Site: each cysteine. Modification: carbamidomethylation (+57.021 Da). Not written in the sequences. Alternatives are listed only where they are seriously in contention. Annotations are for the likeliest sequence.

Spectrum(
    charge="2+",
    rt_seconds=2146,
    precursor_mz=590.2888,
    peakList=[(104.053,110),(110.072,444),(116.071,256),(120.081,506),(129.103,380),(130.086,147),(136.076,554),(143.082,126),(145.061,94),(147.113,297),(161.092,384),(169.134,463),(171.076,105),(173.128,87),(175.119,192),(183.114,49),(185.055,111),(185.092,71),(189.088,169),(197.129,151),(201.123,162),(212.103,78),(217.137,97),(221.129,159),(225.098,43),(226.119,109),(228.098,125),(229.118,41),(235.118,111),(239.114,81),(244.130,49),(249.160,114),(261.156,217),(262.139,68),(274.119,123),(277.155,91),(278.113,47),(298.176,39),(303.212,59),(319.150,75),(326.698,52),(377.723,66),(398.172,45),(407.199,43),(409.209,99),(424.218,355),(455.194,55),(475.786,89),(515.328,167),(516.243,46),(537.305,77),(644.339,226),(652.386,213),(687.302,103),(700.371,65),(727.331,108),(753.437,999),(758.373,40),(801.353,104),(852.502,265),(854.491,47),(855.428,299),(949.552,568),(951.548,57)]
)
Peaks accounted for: 120.081 -> F immonium; 129.103 -> y(1)-18; 130.086 -> y(1)-17; 136.076 -> Y immonium; 147.113 -> y(1); 161.092 -> a(2); 171.076 -> b(2)-18; 189.088 -> b(2); 228.098 -> b(3)-18; 244.130 -> y(2)-17; 261.156 -> y(2); 398.172 -> SFY internal; 424.218 -> y(3); 455.194 -> GSFY internal; 537.305 -> y(4); 700.371 -> y(5)
Peptide: TSGSFYIYNK, high, 99%
Calculated monoisotopic mass: 1178.5608 Da
Precursor error: +1.9 ppm
Bonds covered: 6 of 9
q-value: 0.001
Protein: Peptidase S9 prolyl oligopeptidase active sitedomain-containing protein (TPE_2272, S6A4T1)
Measured neutral mass: 1178.563 Da
Residues whose order the peaks leave open: T1-S2, G3-F5

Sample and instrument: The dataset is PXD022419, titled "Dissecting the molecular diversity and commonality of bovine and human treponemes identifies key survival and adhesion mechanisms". Experimental condition: organism: Treponema pedis; material: cell pellet. The peptides come from proteins digested with trypsin. The peptides were measured on Q Exactive.